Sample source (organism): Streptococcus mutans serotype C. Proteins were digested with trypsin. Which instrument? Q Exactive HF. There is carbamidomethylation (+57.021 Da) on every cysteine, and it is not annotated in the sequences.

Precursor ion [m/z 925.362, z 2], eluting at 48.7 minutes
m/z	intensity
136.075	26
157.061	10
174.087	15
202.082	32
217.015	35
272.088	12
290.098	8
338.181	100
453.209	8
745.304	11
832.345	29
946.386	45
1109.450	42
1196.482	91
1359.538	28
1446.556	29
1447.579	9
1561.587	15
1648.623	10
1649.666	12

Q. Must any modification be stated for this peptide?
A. Nope.

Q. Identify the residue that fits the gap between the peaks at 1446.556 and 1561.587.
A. Peak-to-peak difference 115.031; matches aspartate (D), residue mass 115.027.

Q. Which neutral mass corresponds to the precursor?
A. It is 1848.709 Da, since (m/z − 1.00728) × 2 gives that value.

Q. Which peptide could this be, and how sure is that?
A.
- NSSDSYSYNSYEDYR (0.99)

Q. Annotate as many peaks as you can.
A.
136.075 → imm Y
174.087 → a2+
202.082 → b2+
272.088 → b3-NH3+
290.098 → int. SSD
338.181 → y2+
453.209 → y3+
745.304 → y5+
832.345 → y6+
946.386 → y7+
1109.450 → y8+
1196.482 → y9+
1359.538 → y10+
1446.556 → y11+
1561.587 → y12+
1648.623 → y13+

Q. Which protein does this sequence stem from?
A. TcaA 4th domain-containing protein (IGS65_005415, A0AAX1JZY9), residues 534 to 548.

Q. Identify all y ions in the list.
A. y2, y3, y5, y6, y7, y8, y9, y10, y11, y12 and y13.

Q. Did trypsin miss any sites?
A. It has none.

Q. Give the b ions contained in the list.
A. b2.